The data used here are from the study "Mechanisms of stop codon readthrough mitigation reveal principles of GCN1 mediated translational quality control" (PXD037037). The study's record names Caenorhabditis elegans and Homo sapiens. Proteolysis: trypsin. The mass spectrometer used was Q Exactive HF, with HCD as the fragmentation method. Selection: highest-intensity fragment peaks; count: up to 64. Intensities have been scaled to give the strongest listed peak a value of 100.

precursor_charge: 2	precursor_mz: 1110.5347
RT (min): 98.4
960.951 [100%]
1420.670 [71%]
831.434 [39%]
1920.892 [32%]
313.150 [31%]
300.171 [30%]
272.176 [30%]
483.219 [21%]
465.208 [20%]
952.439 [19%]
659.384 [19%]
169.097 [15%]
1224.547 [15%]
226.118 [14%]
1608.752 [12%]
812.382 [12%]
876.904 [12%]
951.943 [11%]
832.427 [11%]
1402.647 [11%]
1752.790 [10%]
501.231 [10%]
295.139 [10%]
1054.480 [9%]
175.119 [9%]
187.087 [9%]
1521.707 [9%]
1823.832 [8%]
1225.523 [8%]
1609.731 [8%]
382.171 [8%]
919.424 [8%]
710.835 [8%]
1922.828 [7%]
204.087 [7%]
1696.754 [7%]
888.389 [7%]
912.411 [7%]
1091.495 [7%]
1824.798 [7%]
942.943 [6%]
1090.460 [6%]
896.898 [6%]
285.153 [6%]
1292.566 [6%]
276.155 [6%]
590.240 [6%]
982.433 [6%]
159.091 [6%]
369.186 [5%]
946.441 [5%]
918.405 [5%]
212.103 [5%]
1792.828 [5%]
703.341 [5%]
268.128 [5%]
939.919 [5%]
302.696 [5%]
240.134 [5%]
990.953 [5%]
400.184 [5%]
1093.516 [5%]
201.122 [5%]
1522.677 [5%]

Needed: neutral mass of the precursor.
2219.055 Da, which is the difference m/z − 1.00728 multiplied by 2.

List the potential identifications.
LWPAGSSTPVDYDGDRNLEK
Conf.: 0.99
Alternatives: none in contention

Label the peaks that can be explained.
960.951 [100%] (y18^2)
1420.670 [71%] (y12)
831.434 [39%] (y7)
1920.892 [32%] (y18)
313.150 [31%] (PAGS internal)
300.171 [30%] (b2)
272.176 [30%] (a2)
483.219 [21%] (unassigned)
465.208 [20%] (unassigned)
952.439 [19%] (y18-17^2)
659.384 [19%] (y5)
169.097 [15%] (PA internal)
1224.547 [15%] (y10)
226.118 [14%] (PAG internal)
1608.752 [12%] (y14)
812.382 [12%] (unassigned)
876.904 [12%] (y16^2)
951.943 [11%] (y18-18^2)
832.427 [11%] (unassigned)
1402.647 [11%] (y12-18)
1752.790 [10%] (y16)
501.231 [10%] (PAGSST internal)
295.139 [10%] (unassigned)
1054.480 [9%] (unassigned)
175.119 [9%] (unassigned)
187.087 [9%] (unassigned)
1521.707 [9%] (y13)
1823.832 [8%] (y17)
1225.523 [8%] (unassigned)
1609.731 [8%] (unassigned)
382.171 [8%] (unassigned)
919.424 [8%] (unassigned)
710.835 [8%] (y12^2)
1922.828 [7%] (unassigned)
204.087 [7%] (unassigned)
1696.754 [7%] (unassigned)
888.389 [7%] (unassigned)
912.411 [7%] (y17^2)
1091.495 [7%] (y9-18)
1824.798 [7%] (unassigned)
942.943 [6%] (unassigned)
1090.460 [6%] (unassigned)
896.898 [6%] (unassigned)
285.153 [6%] (unassigned)
1292.566 [6%] (unassigned)
276.155 [6%] (y2)
590.240 [6%] (PVDYD internal)
982.433 [6%] (unassigned)
159.091 [6%] (imm. W)
369.186 [5%] (unassigned)
946.441 [5%] (y8)
918.405 [5%] (unassigned)
212.103 [5%] (unassigned)
1792.828 [5%] (unassigned)
703.341 [5%] (unassigned)
268.128 [5%] (unassigned)
939.919 [5%] (unassigned)
302.696 [5%] (unassigned)
240.134 [5%] (unassigned)
990.953 [5%] (unassigned)
400.184 [5%] (PAGSS internal)
1093.516 [5%] (b11-18)
201.122 [5%] (unassigned)
1522.677 [5%] (unassigned)

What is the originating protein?
Protein disulfide-isomerase 1 (pdi-1, Q17967, Caenorhabditis elegans), residues 441 to 460.

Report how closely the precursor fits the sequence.
Calculated m/z: 1110.5320; error: +2.4 ppm.

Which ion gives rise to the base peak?
m/z 960.951 is y18^2: the last 18 residues (PAGSSTPVDYDGDRNLEK), charge 2+.